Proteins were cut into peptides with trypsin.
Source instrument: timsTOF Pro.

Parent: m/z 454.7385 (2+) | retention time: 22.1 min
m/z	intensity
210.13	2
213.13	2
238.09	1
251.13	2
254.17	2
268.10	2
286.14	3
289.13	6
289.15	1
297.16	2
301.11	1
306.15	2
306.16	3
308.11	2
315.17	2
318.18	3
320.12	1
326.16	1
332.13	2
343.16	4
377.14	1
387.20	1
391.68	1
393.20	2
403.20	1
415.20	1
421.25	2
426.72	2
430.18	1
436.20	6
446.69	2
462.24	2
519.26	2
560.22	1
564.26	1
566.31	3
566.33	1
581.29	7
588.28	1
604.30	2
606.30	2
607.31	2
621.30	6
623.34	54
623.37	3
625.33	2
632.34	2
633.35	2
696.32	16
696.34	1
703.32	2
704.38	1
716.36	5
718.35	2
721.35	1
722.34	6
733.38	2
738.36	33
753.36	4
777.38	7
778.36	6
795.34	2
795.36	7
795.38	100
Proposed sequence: LGDGLFMR - confident, 99%
PTMs: none
Monoisotopic mass: 907.4586 Da
Precursor mass error: +4.3 ppm
Explained intensity: 66%
Annotation:
mz,ion
795.38,y7
623.34,y5
738.36,y6
777.38,y7-H2O
436.20,y3-NH3
289.13,y2-NH3
778.36,y7-NH3
343.16,b4
566.31,y4
318.18,internal GLF
306.16,y2
286.14,b3
315.17,a4
606.30,y5-NH3